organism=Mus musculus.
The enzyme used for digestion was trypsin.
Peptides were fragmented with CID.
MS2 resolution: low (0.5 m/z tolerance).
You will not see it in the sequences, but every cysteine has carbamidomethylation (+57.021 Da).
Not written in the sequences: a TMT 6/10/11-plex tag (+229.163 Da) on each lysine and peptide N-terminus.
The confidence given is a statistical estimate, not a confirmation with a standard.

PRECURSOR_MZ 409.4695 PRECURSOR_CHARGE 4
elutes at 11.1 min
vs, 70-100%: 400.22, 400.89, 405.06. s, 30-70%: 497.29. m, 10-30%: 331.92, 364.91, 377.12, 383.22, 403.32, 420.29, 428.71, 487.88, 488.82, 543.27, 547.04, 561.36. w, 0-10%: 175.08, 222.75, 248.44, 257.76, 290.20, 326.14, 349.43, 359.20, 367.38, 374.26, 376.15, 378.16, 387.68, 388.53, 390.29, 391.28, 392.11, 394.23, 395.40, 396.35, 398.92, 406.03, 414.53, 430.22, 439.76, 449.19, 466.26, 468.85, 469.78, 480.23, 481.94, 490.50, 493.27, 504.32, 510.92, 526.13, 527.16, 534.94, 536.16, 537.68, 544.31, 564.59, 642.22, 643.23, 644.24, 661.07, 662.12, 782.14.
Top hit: VTIVHNNNHSDR - very strong
Mods: only the fixed ones
Chemical formula: C65[13C]4H112N23[15N]O22
Theoretical neutral mass: 1633.8488 Da
Bond coverage: 9 of 11
Source protein: Neuralized-like protein 4 (Neurl4, Q5NCX5)
Species: Mus musculus
Peaks accounted for: 175.08 (y1), 290.20 (y2), 377.12 (y3), 428.71 (y7 2+), 497.29 (y8 2+), 331.92 (y8 3+), 547.04 (y9 2+), 364.91 (y9 3+), 430.22 (b2), 543.27 (b3), 504.32 (b7 2+), 561.36 (b8 2+), 420.29 (b9 3+ or y7-NH3 2+), 405.06 (parent-H2O 4+), 378.16 (y3 M+1), 544.31 (b3 M+1)